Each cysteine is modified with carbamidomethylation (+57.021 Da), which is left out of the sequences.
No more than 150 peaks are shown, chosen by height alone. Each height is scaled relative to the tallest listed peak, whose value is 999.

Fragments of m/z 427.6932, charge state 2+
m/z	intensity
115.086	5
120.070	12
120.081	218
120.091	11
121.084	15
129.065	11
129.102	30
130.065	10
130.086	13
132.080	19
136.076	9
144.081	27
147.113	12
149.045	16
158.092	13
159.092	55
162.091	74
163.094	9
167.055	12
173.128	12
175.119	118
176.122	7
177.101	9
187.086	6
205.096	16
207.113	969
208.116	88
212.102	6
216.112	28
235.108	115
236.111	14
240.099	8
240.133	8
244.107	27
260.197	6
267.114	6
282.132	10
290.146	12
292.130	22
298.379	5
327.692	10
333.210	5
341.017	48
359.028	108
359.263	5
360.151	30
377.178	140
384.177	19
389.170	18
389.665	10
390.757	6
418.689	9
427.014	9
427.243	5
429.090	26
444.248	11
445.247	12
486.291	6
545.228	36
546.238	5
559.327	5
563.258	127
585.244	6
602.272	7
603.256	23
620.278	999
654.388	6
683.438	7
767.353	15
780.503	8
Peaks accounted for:
ion	m/z
y1	175.119
y2	290.146
y3	377.178
y4	563.258
y4^2	282.132
y5	620.278
y6	767.353
y6^2	384.177
b2	235.108
b3	292.130
y1-NH3	158.092
y3-NH3	360.151
y5-H2O	602.272
y5-NH3	603.256
a2	207.113
prec-H2O^2	418.689
internal FG-CO	177.101
internal FG	205.096
internal GW-CO	216.112
internal GW	244.107
immonium F	120.081
immonium W	159.092
immonium F M+1	121.084
y1 M+1	176.122
a2 M+1	208.116
b2 M+1	236.111
Hits: {"SFGWSDR": "secure, 99%"}
Modifications: none
Chemical formula: C38H51N11O12
Calculated monoisotopic mass: 853.3719 Da
Precursor mass error: -0.0 ppm
Share of listed intensity explained: 82%
Bond coverage: 6 of 6
Residues whose order the peaks leave open: none

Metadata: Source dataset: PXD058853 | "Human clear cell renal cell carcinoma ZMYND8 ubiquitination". The analysed material came from Homo sapiens. Sample details: strain: HEK293T; material: cell lysate immunoprecipitate; genotype: overexpression of tagged ZMYND8, ubiquitin and SPOP. Protein digestion was performed with trypsin. What were the spectra measured on? LTQ Orbitrap Elite. Fragments with a clear isotope pattern were recalculated as singly charged ions.